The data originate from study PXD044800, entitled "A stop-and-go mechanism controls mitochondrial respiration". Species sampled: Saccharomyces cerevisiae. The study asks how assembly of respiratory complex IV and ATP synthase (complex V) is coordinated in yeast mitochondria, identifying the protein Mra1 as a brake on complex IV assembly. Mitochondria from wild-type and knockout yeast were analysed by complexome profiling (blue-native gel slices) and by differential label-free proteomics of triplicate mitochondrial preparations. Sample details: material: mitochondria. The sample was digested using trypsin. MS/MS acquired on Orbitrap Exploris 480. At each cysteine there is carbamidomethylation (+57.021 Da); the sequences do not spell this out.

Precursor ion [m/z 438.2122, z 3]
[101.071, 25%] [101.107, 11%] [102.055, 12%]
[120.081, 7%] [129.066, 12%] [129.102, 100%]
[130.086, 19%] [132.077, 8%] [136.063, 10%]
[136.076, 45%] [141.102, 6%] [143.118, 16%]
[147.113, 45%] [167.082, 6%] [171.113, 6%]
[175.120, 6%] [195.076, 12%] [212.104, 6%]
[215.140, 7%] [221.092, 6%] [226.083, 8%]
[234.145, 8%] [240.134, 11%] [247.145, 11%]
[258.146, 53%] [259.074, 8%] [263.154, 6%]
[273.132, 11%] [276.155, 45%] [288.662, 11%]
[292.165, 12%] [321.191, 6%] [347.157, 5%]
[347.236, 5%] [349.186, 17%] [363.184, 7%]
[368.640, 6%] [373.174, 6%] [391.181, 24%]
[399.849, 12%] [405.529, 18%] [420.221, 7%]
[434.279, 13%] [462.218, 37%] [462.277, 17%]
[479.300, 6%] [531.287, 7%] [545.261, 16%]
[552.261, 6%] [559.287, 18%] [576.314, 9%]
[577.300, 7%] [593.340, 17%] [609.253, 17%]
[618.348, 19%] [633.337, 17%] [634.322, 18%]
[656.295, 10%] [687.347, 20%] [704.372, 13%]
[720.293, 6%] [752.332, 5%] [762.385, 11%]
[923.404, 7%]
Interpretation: KYGLNQM[Oxidation]ADEK
Estimated probability: 0.99
PTMs: oxidation on M7
Formula: C55H89N15O20S
Theoretical neutral mass: 1311.6129 Da
Cleavages seen: 9 of 10
Source protein: Plasma membrane ATPase 1 (PMA1, P05030)
Protein's organism: Saccharomyces cerevisiae
Neutral mass: 1311.615 Da
Ions assigned: 147.113 = y1, 276.155 = y2, 391.181 = y3, 462.218 = y4, 609.253 = y5, 292.165 = b2, 349.186 = b3, 462.277 = b4, 576.314 = b5, 288.662 = b5^2+, 704.372 = b6, 129.102 = y1-18, 130.086 = y1-17, 258.146 = y2-18, 373.174 = y3-18, 720.293 = y6-17, 559.287 = b5-17, 687.347 = b6-17, 101.107 = a1, 321.191 = a3, 434.279 = a4, 143.118 = internal GL-28, 171.113 = internal GL, 221.092 = internal YG, 101.071 = imm Q, 102.055 = imm E, 136.076 = imm Y